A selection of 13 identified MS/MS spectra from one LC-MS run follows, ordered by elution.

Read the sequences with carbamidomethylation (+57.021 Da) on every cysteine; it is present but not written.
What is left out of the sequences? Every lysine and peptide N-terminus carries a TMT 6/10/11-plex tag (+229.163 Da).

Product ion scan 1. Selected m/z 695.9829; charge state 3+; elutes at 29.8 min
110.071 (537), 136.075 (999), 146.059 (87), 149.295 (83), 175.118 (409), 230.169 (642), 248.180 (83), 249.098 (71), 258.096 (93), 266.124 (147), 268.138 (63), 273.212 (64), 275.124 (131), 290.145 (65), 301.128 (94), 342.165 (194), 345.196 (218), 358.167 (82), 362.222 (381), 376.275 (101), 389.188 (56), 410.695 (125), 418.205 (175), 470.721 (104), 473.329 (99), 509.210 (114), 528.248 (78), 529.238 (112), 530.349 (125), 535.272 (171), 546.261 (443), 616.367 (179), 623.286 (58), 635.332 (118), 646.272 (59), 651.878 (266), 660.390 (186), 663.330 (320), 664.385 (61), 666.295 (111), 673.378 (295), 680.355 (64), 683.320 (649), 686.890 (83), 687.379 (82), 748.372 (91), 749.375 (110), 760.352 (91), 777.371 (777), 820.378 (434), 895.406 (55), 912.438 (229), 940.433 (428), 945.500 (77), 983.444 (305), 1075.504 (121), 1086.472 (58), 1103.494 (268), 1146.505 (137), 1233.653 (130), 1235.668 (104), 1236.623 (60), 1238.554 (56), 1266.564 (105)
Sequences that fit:
1. DW[+3.9949]QNYYYHHQQDR (confidence 0.90)
Annotation: immonium Y (136.075), b4 (777.371), y5 (683.320), intact tag (230.169), immonium H (110.071), y4 (546.261), y6 (820.378), b5 (940.433), y1 (175.118), b3 (663.330), y7 (983.444), b6 (1103.494), a5 (912.438), b1 (345.196), y5++ (342.165), y3 (418.205), b2 (535.272), internal HQ (266.124), y8 (1146.505), internal HH (275.124), y6++ (410.695), a6 (1075.504), a3 (635.332), internal HQQD (509.210), y4-NH3 (529.238), y5-NH3 (666.295), a4 (749.375), b7 (1266.564), internal YH (301.128), b4-NH3 (760.352), y4-H2O (528.248), y2 (290.145), b6-NH3 (1086.472)

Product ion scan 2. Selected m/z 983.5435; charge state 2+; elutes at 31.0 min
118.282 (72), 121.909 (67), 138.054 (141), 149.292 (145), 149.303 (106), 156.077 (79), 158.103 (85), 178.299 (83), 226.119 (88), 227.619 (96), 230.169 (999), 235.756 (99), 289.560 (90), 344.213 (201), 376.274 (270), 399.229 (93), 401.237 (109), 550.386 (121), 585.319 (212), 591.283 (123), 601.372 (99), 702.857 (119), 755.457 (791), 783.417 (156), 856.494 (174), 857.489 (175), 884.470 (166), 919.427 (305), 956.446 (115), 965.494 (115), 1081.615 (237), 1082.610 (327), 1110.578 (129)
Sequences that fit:
1. NGPSPTTPQTPGPQK with an M+1 precursor (confidence 0.99)
Annotation: intact tag (230.169), y5 (755.457), y8 13C (1082.610), y1 (376.274), y8 (1081.615), b4 (585.319), b1 (344.213), y6 (856.494), b7 (884.470), b6 (783.417), b2 (401.237)

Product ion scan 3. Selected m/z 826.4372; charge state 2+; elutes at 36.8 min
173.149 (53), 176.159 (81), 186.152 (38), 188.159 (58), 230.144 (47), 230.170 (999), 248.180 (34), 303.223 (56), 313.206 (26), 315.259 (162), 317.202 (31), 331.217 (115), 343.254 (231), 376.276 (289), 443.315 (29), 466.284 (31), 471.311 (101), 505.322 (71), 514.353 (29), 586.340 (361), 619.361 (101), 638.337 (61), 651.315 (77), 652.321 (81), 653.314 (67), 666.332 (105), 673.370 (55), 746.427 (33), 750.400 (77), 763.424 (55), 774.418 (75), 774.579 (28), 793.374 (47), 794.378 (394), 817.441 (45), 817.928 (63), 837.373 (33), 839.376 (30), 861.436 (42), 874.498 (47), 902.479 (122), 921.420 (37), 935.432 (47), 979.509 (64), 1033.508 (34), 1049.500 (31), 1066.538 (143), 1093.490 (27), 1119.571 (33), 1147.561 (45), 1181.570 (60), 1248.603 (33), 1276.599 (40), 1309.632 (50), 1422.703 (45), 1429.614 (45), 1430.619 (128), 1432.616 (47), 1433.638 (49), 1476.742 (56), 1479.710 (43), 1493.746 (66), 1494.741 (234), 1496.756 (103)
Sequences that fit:
1. LQDSTQMNEK (confidence 0.99)
Annotation: intact tag (230.170), b3 (586.340), y1 (376.276), b1 (343.254), a1 (315.259), y7 (1066.538), b6 (902.479), y3 (619.361), b2 (471.311), y4 (750.400), b5 (774.418), y2 (505.322), y6 (979.509), parent-NH3++ (817.928), y8 (1181.570), b4 (673.370), y9 (1309.632), parent-H2O++ (817.441), b8 (1147.561), y5-NH3 (861.436), b9 (1276.599), b7 (1033.508), a8 (1119.571), a9 (1248.603), a5 (746.427), a2 (443.315)

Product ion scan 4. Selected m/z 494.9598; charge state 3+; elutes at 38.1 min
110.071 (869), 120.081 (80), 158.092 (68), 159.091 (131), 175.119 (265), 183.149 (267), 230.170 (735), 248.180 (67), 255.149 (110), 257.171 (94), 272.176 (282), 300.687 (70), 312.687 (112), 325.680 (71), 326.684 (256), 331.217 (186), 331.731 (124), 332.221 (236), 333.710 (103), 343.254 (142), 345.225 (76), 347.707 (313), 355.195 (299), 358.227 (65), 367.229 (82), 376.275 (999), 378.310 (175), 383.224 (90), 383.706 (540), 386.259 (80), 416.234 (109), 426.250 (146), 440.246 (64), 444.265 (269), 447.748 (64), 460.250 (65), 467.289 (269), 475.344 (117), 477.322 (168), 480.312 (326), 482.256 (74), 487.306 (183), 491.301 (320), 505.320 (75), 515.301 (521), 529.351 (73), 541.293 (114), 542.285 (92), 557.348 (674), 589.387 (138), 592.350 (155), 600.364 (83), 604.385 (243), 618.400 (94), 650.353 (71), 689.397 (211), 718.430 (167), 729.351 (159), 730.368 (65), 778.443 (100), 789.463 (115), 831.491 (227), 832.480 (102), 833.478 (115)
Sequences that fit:
1. DVLHAENVK (confidence 0.99)
Annotation: y1 (376.275), immonium H (110.071), intact tag (230.170), b3 (557.348), b4++ (347.707), b2 (444.265), y4 (718.430), b2-H2O (426.250), y3 (589.387), y2 (475.344), y5 (789.463), b5++ (383.224), a3 (529.351), b6++ (447.748)

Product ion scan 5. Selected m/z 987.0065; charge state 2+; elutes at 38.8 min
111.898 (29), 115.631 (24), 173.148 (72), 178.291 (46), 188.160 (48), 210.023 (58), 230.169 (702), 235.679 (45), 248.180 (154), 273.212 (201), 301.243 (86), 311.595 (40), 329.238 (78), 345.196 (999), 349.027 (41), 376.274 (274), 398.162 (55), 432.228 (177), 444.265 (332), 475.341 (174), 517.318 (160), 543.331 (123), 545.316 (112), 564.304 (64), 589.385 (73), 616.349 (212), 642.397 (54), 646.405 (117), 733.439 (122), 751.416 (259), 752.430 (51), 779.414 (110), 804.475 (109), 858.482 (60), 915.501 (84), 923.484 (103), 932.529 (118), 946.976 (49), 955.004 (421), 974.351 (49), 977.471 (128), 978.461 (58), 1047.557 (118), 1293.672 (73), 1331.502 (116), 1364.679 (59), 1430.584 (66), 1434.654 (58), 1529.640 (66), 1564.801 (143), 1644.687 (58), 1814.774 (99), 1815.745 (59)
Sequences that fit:
1. N[+0.9840]SIAYM[+15.9949]DQASGNVK (confidence 0.99)
Annotation: b1 (345.196), intact tag (230.169), parent-CH4SO++ (955.004), y1 (376.274), a5 (751.416), b4 (616.349), b2 (432.228), y2 (475.341), a3 (517.318), b7-CH4SO (977.471), y5 (733.439), y7 (932.529), y8 (1047.557), y4 (646.405), b3 (545.316), b5 (779.414), y6 (804.475), y7-NH3 (915.501), y3 (589.385)

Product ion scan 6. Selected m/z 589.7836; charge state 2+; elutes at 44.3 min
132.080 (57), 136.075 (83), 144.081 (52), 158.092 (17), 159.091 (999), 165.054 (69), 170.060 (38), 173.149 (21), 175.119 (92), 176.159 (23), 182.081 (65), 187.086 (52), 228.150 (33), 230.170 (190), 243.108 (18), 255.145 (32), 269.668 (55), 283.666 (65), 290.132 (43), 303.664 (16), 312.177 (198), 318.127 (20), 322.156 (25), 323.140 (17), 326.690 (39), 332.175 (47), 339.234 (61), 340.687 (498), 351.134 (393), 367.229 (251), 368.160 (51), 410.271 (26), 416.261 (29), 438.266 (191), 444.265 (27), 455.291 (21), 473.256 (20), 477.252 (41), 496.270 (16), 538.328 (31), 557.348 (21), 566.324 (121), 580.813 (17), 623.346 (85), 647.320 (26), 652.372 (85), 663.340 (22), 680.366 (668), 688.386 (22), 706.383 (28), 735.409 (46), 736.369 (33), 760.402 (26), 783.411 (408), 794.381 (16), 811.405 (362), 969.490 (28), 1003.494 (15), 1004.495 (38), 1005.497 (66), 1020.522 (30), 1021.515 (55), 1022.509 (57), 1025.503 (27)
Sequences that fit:
1. HAQGGMWY (confidence 0.99)
Annotation: immonium W (159.091), b5 (680.366), b5++ (340.687), a6 (783.411), b6 (811.405), b1 (367.229), b4++ (312.177), b2 (438.266), intact tag (230.170), b3 (566.324), a5 (652.372), b4 (623.346), immonium Y (136.075), y1 (182.081), a1 (339.234), y2 (368.160), b5-NH3++ (332.175), internal MW-CO (290.132), a3 (538.328), a2 (410.271), b5-NH3 (663.340), internal MW (318.127), internal QGG (243.108), b4-NH3++ (303.664), b6-NH3 (794.381)

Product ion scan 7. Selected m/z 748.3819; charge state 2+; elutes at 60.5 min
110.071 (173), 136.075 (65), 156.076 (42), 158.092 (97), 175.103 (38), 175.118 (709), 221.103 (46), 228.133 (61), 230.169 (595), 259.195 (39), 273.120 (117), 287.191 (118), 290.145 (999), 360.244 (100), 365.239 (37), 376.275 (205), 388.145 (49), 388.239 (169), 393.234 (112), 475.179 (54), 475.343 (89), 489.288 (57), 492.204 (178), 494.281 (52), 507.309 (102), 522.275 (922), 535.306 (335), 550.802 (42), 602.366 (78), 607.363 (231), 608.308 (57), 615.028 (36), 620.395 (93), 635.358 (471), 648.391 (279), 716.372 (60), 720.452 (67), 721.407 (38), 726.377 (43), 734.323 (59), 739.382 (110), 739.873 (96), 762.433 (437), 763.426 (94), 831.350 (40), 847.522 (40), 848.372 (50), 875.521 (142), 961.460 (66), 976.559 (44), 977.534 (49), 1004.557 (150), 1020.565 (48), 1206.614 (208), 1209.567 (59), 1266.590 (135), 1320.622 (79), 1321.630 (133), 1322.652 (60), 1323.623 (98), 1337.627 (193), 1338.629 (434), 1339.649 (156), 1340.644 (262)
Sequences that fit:
1. GTFLNLESDDR (confidence 0.99)
Annotation: y2 (290.145), y1 (175.118), intact tag (230.169), b5 (762.433), b3 (535.306), b4 (648.391), b9 (1206.614), y4 (492.204), b2 (388.239), b7 (1004.557), b6 (875.521), b10 (1321.630), b1 (287.191), y2-NH3 (273.120), parent-H2O++ (739.382), a3 (507.309), a2 (360.244), y1-NH3 (158.092), parent-NH3++ (739.873), a4 (620.395), y8 (961.460), internal LN (228.133), y6 (734.323), y10 (1209.567), y4-NH3 (475.179), y7 (848.372), y3-NH3 (388.145), a7 (976.559), a6 (847.522), y7-NH3 (831.350), a1 (259.195)

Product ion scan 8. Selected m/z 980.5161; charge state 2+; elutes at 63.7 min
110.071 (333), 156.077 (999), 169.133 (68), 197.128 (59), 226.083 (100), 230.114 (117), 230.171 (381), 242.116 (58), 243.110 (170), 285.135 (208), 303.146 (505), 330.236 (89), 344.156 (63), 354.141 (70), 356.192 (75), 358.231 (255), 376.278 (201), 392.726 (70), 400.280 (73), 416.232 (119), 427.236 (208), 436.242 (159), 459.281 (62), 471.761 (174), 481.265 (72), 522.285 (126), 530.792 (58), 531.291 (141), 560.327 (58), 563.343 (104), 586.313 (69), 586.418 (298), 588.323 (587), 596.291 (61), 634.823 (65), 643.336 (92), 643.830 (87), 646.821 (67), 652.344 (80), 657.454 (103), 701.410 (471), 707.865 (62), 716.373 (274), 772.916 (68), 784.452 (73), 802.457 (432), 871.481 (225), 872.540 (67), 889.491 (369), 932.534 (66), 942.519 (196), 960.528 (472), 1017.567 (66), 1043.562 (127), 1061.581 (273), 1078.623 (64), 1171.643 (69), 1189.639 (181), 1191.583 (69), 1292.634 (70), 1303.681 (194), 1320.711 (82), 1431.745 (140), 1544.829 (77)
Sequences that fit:
1. QTEITSATQNQLLFH (confidence 0.99)
Annotation: y1 (156.077), b3 (588.323), y2 (303.146), b7 (960.528), b4 (701.410), b5 (802.457), intact tag (230.171), b6 (889.491), immonium H (110.071), b8 (1061.581), b1 (358.231), b6-H2O (871.481), y2-H2O (285.135), b7-H2O (942.519), b10 (1303.681), b9 (1189.639), internal QN (243.110), b11 (1431.745), b8-H2O (1043.562), y3 (416.232), internal TQ (230.114), a1 (330.236), b12 (1544.829), b5-H2O (784.452), a7 (932.534), b2 (459.281), a3 (560.327)

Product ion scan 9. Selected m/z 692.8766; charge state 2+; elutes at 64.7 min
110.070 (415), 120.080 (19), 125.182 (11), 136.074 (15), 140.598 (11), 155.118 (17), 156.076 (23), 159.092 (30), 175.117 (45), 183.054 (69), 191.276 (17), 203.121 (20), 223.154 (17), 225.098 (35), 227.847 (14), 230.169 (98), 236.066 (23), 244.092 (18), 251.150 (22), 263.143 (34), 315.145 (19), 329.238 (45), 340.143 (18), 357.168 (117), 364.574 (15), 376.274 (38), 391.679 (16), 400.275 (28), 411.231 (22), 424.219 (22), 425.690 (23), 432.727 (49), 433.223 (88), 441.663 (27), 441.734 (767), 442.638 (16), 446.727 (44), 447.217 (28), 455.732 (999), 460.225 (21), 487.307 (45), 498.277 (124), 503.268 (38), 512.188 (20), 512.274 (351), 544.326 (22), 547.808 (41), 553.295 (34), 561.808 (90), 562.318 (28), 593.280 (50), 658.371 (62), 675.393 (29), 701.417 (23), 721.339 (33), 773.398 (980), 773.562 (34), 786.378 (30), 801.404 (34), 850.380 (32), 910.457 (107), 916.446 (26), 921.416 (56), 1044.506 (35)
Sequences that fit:
1. VASGNDHLVML (confidence 0.99)
Annotation: b7++ (455.732), b6 (773.398), immonium H (110.070), b8++ (512.274), b7 (910.457), intact tag (230.169), b9++ (561.808), b5 (658.371), b3 (487.307), b1 (329.238), b7-H2O++ (446.727), b8-H2O++ (503.268), b9-NH3++ (553.295), y2 (263.143), b7-NH3++ (447.217), b2 (400.275), internal HL (251.150), b4 (544.326), internal HL-CO (223.154)

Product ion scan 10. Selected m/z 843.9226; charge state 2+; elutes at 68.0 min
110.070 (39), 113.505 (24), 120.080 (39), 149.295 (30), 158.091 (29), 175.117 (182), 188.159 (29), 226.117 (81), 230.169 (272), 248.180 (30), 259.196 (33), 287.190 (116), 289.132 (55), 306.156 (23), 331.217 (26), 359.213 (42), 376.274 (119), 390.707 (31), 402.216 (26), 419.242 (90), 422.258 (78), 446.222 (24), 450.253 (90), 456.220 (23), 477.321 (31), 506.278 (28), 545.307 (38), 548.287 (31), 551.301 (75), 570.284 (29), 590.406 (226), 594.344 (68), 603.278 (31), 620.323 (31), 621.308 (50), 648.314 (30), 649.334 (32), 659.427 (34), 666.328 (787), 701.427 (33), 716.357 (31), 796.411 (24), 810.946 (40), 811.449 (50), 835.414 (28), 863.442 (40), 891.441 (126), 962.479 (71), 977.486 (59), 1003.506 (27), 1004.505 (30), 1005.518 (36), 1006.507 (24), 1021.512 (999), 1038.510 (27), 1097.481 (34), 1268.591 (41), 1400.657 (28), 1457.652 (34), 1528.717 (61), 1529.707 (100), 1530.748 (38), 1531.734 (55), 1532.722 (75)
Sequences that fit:
1. GYTDPQFTELMR (confidence 0.99)
Annotation: y8 (1021.512), b4 (666.328), intact tag (230.169), y1 (175.117), b6 (891.441), b1 (287.190), b2 (450.253), y3 (419.242), internal PQ (226.117), a2 (422.258), b3 (551.301), y2-NH3 (289.132), b9 (1268.591), a6 (863.442), immonium F (120.080), a1 (259.196), y5 (649.334), internal PQFTEL (716.357), y4 (548.287), internal PQFTE (603.278), y8-NH3 (1004.505), b4-H2O (648.314), y1-NH3 (158.091), y11 (1400.657), parent-NH3++ (835.414), b7 (1038.510), y8-H2O (1003.506), y3-NH3 (402.216), y6 (796.411), y2 (306.156)

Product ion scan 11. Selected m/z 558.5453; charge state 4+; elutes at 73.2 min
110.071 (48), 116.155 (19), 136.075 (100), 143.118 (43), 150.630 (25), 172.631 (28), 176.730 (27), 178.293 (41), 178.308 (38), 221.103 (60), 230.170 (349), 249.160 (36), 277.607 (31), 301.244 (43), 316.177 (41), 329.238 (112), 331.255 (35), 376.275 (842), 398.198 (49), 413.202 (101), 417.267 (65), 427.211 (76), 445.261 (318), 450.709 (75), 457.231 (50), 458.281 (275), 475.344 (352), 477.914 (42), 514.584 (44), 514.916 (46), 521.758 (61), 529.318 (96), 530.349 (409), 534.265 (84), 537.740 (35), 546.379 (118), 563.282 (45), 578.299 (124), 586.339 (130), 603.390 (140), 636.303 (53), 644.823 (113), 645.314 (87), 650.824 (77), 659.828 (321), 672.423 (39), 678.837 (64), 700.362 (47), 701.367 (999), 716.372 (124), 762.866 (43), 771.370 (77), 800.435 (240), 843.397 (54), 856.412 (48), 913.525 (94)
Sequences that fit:
1. VEAGDVIYIEANSGAVK and a calcium ion in place of two protons (+37.947 Da), position not fixed by the fragments (confidence 0.90)
Annotation: b5 (701.367), y1 (376.275), y2 (475.344), intact tag (230.170), y10++ (659.828), b2 (458.281), b6 (800.435), b4 (586.339), y9++ (578.299), y11++ (716.372), y3 (546.379), b1 (329.238), immonium Y (136.075), b3 (529.318), b7 (913.525), y10-H2O++ (650.824), y8++ (521.758), a1 (301.244), y5-H2O (672.423)

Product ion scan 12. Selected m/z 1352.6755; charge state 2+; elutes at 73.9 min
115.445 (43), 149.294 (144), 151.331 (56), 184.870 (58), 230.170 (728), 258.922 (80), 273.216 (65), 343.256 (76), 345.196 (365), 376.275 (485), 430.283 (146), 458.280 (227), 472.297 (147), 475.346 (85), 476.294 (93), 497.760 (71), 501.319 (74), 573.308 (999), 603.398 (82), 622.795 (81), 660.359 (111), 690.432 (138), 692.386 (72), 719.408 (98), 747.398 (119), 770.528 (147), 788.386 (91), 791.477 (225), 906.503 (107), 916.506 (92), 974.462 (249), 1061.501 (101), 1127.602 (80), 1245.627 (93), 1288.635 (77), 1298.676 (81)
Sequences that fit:
1. DLN[+0.9840]SQADSLMTSSAFDTSQVK (confidence 0.98)
Annotation: b3 (573.308), intact tag (230.170), y1 (376.275), b1 (345.196), b7 (974.462), b2 (458.280), y5 (791.477), a2 (430.283), y4 (690.432), y6 (906.503), b8 (1061.501), b5 (788.386), y2 (475.346), y3 (603.398), y10 (1298.676)

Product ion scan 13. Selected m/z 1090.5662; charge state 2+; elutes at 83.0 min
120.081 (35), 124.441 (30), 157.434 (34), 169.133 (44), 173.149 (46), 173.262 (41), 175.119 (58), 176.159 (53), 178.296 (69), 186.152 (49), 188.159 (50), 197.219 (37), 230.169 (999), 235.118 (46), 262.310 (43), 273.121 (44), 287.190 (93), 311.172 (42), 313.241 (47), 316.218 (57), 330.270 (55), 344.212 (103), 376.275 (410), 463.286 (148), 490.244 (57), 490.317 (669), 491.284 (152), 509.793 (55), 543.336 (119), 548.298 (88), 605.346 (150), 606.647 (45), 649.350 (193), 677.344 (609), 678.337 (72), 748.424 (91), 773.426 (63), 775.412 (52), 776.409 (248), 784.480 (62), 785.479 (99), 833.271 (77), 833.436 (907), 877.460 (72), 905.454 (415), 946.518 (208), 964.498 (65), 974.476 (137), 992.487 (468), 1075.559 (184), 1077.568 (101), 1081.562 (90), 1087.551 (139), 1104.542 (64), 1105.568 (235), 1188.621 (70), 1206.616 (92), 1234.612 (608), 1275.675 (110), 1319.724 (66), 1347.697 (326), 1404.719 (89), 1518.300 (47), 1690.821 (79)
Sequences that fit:
1. GGFGEVESIELPMDNK (confidence 0.99)
Annotation: intact tag (230.169), y5 (833.436), y2 (490.317), b5 (677.344), b10 (1234.612), b8 (992.487), b7 (905.454), y1 (376.275), b11 (1347.697), b6 (776.409), b9 (1105.568), y6 (946.518), a5 (649.350), y7 (1075.559), b3 (491.284), y3 (605.346), a3 (463.286), b9-H2O (1087.551), b8-H2O (974.476), y9 (1275.675), b2 (344.212), a9 (1077.568), b1 (287.190), a10 (1206.616), parent-H2O++ (1081.562), y10 (1404.719), b4 (548.298), b14 (1690.821), a7 (877.460), a2 (316.218), immonium F (120.081)

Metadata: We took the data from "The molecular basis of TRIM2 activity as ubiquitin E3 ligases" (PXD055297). Organisms in this study: Homo sapiens and Mus musculus. The study identifies ubiquitination substrates of the E3 ligase TRIM2 with ubiquitin-specific proximity labelling and TMT proteomics in transfected HEK293-T cells, maps TMEM106B ubiquitination sites and interactors, and profiles the full proteome of wild type versus TRIM2/TRIM3 double knockout mouse stem cell-derived neurons. The digest was prepared with trypsin. Fragmentation = HCD.